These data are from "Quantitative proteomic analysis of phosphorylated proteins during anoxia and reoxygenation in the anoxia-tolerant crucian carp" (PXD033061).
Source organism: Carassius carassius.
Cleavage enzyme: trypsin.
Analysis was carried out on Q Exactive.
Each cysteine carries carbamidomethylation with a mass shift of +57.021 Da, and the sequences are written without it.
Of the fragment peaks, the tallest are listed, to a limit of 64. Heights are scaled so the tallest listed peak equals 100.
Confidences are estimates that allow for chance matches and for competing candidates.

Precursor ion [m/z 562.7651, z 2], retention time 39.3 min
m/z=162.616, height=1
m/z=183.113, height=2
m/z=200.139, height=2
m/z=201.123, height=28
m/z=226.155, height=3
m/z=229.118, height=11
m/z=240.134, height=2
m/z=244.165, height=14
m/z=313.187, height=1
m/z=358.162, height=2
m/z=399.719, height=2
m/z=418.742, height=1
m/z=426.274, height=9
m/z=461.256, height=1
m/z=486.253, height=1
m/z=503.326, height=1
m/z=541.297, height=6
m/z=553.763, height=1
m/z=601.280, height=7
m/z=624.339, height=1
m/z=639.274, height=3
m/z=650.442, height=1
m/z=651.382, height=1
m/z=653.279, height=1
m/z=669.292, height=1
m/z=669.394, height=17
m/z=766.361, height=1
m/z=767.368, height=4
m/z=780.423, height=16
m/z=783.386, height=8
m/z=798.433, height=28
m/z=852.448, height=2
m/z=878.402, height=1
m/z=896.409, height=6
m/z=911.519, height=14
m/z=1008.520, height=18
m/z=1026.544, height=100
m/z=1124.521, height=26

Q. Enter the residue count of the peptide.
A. Its length is 9 residues.

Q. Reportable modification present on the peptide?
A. Yes. Mods: phosphorylation on S7.

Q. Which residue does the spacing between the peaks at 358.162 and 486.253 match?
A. gap=128.091; residue=lysine (K); residue mass=128.095

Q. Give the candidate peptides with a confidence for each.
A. DLEKDLS[Phospho]PK [very high]

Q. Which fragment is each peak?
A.
201.12,a2
798.43,y7-98
1124.52,precursor
669.39,y6-98
244.17,y2
911.52,y8-98
229.12,b2
426.27,y4-98
783.39,b7-98
601.28,b5
896.41,y7
541.30,y5-98
767.37,y6
639.27,y5
226.16,y2-18
358.16,b3
399.72,y7-98^2+
878.40,y7-18
313.19,y3-98
553.76,precursor-18^2+
486.25,b4

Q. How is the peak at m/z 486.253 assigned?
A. Identity of m/z 486.253: b4 - the first 4 residues (DLEK), charge 1+.